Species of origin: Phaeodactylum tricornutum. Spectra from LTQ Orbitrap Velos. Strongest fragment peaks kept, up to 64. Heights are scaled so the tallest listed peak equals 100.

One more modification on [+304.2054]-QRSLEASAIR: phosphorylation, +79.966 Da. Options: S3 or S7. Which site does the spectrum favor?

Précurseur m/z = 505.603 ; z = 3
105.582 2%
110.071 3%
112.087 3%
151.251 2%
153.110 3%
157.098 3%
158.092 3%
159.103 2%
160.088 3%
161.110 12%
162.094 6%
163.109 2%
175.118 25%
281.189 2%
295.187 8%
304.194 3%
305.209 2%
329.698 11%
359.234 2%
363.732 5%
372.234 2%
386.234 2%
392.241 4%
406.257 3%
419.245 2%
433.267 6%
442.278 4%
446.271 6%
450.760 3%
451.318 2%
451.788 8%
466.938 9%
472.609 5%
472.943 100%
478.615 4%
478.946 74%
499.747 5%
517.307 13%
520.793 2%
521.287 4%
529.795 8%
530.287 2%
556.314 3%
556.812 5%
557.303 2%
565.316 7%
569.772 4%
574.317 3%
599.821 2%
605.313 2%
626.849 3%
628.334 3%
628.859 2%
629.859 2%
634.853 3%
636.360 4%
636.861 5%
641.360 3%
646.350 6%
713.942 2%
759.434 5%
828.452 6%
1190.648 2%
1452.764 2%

The site turns out to be S3: [+304.2054]-QRS[+79.9663]LEASAIR. The site that agrees with y4 at 446.271, y5 at 517.307 and y6 at 646.350 is S3 and not S7.

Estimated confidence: very high, 99%
Ion assignments: precursor-H3PO4^3 = 472.943; y1 = 175.118; y5 = 517.307; b3-H3PO4^2 = 329.698; b7-H3PO4^2 = 529.795; b2^2 = 295.187; b8-H3PO4^2 = 565.316; y6 = 646.350; y8-H3PO4 = 828.452; y4 = 446.271; b1 = 433.267; y7 = 759.434; b5^2 = 499.747; b7-H2O^2 = 569.772; Imm-R-NH3 = 112.087; b5-H3PO4^2 = 450.760; y1-NH3 = 158.092; y6-H2O = 628.334; y3 = 359.234; cleaved tag = 305.209; b4-H3PO4^2 = 386.234